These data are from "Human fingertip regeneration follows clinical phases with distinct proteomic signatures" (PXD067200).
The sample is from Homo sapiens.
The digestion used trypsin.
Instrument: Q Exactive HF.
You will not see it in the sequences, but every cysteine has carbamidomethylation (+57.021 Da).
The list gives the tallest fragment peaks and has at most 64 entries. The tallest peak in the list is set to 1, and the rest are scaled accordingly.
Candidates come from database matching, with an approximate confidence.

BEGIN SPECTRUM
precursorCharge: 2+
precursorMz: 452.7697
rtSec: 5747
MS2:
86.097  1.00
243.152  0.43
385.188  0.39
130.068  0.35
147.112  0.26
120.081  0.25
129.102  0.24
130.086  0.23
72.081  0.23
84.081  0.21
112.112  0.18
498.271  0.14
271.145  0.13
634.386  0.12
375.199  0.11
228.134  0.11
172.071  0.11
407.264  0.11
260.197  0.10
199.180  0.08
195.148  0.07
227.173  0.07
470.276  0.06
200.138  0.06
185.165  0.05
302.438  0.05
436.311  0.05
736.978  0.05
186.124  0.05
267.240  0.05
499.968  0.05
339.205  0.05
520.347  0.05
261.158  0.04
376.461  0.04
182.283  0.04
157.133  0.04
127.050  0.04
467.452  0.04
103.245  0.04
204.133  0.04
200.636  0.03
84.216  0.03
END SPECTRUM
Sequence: [Delta:H(2)C(2)]-LMNIFLK
Assignment confidence: 90%
Modified residues: an acetaldehyde adduct on the N-terminus
Theoretical neutral mass: 903.5252 Da
Intensity explained: 72%
Bond coverage: 5 of 6
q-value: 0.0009
From protein: Complement C3 (C3, P01024)
Location: 790-796
Observed mass: 903.525 Da
Residues the ladder does not order: L1-M2
Peak assignments: 84.081 [K-NH3 immonium]; 86.097 [L/I immonium]; 112.112 [a1+]; 120.081 [F immonium]; 129.102 [y1-H2O+]; 130.086 [y1-NH3+]; 147.112 [y1+]; 200.138 [int. NI-CO]; 228.134 [int. NI]; 243.152 [a2+]; 260.197 [y2+]; 261.158 [int. IF]; 271.145 [b2+]; 375.199 [int. NIF]; 385.188 [b3+]; 407.264 [y3+]; 470.276 [a4+]; 498.271 [b4+]; 520.347 [y4+]; 634.386 [y5+]